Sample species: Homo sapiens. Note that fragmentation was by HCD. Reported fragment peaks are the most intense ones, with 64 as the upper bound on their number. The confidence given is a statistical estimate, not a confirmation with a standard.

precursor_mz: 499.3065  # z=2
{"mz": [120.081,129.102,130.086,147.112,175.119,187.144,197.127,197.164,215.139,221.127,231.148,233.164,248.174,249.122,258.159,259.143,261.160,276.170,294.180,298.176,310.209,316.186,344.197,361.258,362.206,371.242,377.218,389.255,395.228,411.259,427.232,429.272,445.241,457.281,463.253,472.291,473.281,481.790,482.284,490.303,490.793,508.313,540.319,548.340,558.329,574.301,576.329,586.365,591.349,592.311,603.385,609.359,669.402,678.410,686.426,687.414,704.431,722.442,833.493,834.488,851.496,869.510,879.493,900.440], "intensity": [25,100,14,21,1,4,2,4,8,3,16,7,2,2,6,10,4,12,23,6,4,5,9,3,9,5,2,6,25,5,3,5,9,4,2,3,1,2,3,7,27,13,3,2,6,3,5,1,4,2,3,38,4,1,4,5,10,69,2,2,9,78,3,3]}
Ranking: {"KFITLTFK": 0.99}
Modifications: none | Elemental formula: C50H80N10O11 | Theoretical neutral mass: 996.6008 Da | Bond coverage: 7 of 7 | Protein match: Carbohydrate sulfotransferase 10 (CHST10, O43529)
Assigned peaks:
ion	m/z
y1	147.112
y2	294.180
y3	395.228
y4	508.313
y5	609.359
y6	722.442
y7	869.510
b2	276.170
b3	389.255
b4	490.303
b5	603.385
b6	704.431
b7	851.496
y1-H2O	129.102
y1-NH3	130.086
y3-H2O	377.218
y5-H2O	591.349
b2-H2O	258.159
b2-NH3	259.143
b3-H2O	371.242
b4-H2O	472.291
b6-H2O	686.426
b7-H2O	833.493
a2	248.174
a3	361.258
precursor-NH3++	490.793
int. IT-CO	187.144
int. IT-H2O	197.127
int. IT	215.139
int. TF-CO	221.127
int. FI-CO	233.164
int. TF	249.122
int. FI	261.160
int. TLT-H2O	298.176
int. TLT	316.186
int. FIT-H2O	344.197
int. FIT	362.206
int. ITLT	429.272
int. TLTF	463.253
imm(F)	120.081